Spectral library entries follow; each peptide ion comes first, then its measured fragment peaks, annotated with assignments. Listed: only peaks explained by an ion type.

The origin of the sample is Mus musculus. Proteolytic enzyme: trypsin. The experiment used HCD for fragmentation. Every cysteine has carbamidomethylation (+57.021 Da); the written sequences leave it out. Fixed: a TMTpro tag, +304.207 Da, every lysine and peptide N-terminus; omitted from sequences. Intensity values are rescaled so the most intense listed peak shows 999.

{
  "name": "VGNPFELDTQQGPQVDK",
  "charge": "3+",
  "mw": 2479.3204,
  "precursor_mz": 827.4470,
  "msms": [[155.082, 39, "internal-GP"], [198.124, 34, "internal-PQ-CO"], [217.082, 55, "internal-DT"], [217.134, 71, "internal-PF-CO"], [226.119, 209, "internal-PQ"], [230.114, 80, "internal-TQ"], [245.129, 32, "internal-PF"], [257.125, 45, "internal-QQ"], [283.140, 124, "internal-QGP"], [305.215, 70, "whole tag"], [325.187, 35, "internal-PQV"], [374.171, 125, "internal-PFE"], [376.288, 43, "a1"], [388.236, 35, "y4-H2O++"], [404.283, 177, "b1"], [437.255, 50, "y5-NH3++"], [440.215, 43, "internal-PQVD"], [445.768, 163, "y5++"], [451.321, 417, "y1"], [461.305, 71, "b2"], [474.279, 42, "y6++"], [529.302, 46, "y7-H2O++"], [547.353, 48, "a3"], [566.348, 824, "y2"], [575.348, 999, "b3"], [602.283, 61, "internal-PFELD"], [665.416, 405, "y3"], [672.400, 35, "b4"], [776.449, 102, "y4-NH3"], [791.475, 69, "a5"], [793.476, 81, "y4"], [819.470, 230, "b5"], [890.528, 435, "y5"], [920.517, 52, "a6"], [947.550, 574, "y6"], [948.514, 471, "b6"], [1057.595, 32, "y7-H2O"], [1058.583, 138, "y7-NH3"], [1061.596, 243, "b7"], [1075.608, 91, "y7"], [1176.624, 266, "b8"], [1186.641, 33, "y8-NH3"], [1259.664, 41, "b9-H2O"], [1277.674, 101, "b9"], [1387.722, 39, "b10-H2O"], [1405.734, 98, "b10"], [1533.793, 96, "b11"], [1590.815, 76, "b12"]]
}
Chance of being right: 99%

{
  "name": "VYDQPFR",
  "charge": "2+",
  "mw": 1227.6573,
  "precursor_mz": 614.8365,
  "msms": [[120.081, 60, "immonium F"], [136.075, 57, "immonium Y"], [158.093, 59, "y1-NH3"], [175.119, 250, "y1"], [305.161, 46, "y2-NH3"], [305.214, 68, "whole tag"], [376.288, 47, "a1"], [402.214, 134, "y3-NH3"], [404.283, 154, "b1"], [419.241, 96, "y3"], [529.289, 190, "y4-H2O"], [530.271, 197, "y4-NH3"], [547.299, 999, "y4"], [567.346, 56, "b2"], [662.326, 34, "y5"], [682.373, 816, "b3"], [782.437, 46, "a4"], [810.431, 305, "b4"], [825.388, 113, "y6"]]
}
Chance of being right: 95%